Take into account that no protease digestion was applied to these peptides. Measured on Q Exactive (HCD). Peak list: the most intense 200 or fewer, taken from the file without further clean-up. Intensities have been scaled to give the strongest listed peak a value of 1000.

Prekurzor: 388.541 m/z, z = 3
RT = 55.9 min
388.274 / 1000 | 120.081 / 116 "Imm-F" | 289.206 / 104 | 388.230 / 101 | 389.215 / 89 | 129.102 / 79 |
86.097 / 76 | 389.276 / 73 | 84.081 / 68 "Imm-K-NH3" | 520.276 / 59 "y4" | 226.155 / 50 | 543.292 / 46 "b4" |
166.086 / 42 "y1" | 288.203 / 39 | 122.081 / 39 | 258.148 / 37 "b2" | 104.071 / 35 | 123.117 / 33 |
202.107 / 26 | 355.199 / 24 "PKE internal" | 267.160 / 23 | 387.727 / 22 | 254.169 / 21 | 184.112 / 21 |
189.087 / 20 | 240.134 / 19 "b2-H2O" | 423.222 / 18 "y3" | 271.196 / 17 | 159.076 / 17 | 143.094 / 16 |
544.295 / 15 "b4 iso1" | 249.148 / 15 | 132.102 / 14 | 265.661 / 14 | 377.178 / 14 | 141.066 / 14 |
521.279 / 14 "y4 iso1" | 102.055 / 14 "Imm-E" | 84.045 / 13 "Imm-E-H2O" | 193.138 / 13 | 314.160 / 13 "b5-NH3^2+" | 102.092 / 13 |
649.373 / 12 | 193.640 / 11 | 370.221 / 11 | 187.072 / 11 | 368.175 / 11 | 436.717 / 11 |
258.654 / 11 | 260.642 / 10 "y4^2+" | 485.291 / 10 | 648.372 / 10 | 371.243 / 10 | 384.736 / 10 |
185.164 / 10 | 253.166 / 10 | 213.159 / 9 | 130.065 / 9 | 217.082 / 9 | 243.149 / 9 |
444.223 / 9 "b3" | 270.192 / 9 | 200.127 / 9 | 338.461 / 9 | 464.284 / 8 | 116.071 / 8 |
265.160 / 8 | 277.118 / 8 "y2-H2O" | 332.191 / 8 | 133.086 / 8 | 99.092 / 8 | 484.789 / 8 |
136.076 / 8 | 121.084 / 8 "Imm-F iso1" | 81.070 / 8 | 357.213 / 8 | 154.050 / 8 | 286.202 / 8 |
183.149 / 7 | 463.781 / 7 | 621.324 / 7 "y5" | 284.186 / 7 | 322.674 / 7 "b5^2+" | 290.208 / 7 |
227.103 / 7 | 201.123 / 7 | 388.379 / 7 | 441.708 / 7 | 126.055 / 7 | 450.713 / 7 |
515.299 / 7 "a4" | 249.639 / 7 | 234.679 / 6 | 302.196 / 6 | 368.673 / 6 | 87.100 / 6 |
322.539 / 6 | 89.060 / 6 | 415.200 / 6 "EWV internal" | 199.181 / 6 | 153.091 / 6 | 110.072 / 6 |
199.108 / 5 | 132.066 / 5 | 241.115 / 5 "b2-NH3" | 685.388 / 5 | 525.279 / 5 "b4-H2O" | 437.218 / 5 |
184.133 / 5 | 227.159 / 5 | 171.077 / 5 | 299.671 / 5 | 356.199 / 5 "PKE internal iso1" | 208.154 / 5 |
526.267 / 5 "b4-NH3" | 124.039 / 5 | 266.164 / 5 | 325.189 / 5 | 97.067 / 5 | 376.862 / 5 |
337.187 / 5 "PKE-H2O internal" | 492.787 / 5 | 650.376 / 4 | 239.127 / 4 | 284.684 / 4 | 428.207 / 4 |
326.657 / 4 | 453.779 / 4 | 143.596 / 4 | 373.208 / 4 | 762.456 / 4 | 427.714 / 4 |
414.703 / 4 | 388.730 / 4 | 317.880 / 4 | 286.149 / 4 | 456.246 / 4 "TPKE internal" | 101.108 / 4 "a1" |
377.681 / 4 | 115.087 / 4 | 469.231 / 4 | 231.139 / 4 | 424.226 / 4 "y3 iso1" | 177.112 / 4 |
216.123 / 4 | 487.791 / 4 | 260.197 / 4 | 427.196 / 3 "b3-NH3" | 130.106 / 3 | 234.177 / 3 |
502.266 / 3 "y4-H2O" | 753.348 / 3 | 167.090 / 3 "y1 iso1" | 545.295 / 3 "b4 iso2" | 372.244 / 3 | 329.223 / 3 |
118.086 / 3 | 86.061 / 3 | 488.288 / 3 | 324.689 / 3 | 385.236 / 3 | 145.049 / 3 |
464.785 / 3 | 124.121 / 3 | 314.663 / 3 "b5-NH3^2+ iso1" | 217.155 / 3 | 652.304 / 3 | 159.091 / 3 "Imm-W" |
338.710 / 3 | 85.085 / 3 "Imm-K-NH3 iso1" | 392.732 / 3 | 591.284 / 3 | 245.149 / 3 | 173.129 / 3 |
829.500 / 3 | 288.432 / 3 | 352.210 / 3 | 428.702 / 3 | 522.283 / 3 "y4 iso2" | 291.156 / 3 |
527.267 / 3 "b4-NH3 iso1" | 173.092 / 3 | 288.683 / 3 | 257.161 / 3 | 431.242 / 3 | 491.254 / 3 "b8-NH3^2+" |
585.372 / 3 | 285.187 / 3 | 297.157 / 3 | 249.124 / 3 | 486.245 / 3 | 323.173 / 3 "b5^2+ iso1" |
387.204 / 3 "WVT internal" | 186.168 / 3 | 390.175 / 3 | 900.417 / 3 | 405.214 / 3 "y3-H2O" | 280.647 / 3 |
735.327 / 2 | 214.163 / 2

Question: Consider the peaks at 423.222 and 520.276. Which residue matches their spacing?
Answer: Peak-to-peak difference 97.054; matches proline (P), residue mass 97.053.

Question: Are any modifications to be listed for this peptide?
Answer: None to report.

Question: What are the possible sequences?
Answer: KEWVTPKEF (confidence 99%)